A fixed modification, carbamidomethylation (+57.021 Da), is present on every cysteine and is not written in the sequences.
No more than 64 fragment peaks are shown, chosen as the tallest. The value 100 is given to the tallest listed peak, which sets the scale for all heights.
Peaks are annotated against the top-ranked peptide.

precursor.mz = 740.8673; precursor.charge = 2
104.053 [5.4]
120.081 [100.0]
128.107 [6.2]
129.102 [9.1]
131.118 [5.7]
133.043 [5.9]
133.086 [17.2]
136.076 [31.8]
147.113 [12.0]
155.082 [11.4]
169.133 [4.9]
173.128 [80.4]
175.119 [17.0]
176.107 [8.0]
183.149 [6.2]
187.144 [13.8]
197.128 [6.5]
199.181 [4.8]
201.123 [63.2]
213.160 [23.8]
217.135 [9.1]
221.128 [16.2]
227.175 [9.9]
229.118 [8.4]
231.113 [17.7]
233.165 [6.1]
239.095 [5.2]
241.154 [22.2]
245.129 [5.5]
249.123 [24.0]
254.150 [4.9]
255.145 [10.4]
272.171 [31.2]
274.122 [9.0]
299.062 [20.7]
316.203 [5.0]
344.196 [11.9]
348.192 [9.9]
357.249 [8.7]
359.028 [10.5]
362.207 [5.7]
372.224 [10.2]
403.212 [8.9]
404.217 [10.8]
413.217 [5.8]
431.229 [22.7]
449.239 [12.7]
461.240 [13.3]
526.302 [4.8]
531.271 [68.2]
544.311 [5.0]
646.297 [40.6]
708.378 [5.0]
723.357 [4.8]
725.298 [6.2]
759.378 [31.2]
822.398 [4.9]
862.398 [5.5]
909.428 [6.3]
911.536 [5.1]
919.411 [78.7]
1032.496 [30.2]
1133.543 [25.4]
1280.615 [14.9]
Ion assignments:
* 175.119 = y1 +R
* 272.171 = y2 +P
* 403.212 = y3 +M
* 531.271 = y5 +GA
* 646.297 = y6 +D
* 759.378 = y7 +L
* 919.411 = y8 +C
* 1032.496 = y9 +L
* 1133.543 = y10 +T
* 1280.615 = y11 +F
* 201.123 = b2 +SI
* 348.192 = b3 +F
* 449.239 = b4 +T
* 255.145 = y2-NH3
* 431.229 = b4-H2O
* 544.311 = b5-H2O
* 173.128 = a2
* 221.128 = FT-CO internal
* 229.118 = LD internal
* 231.113 = FT-H2O internal
* 249.123 = FT internal
* 274.122 = LC internal
* 344.196 = IFT-H2O internal
* 362.207 = IFT internal
* 104.053 = immonium M
* 120.081 = immonium F
* 133.043 = immonium C(cam)
What it could be:
- SIFTLCLDGAMPR [confident, 99%]
Modifications: only the fixed ones
Elemental formula: C64H105N17O19S2
Calculated mass: 1479.7214 Da
Bonds covered: 10 of 12
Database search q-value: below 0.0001

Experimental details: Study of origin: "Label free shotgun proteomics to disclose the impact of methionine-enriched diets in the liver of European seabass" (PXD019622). Sample origin: Dicentrarchus labrax. The sample: material: liver; time: 85 days of feeding. Peptides were produced with trypsin as the protease. Mass spectrometer used: Q Exactive.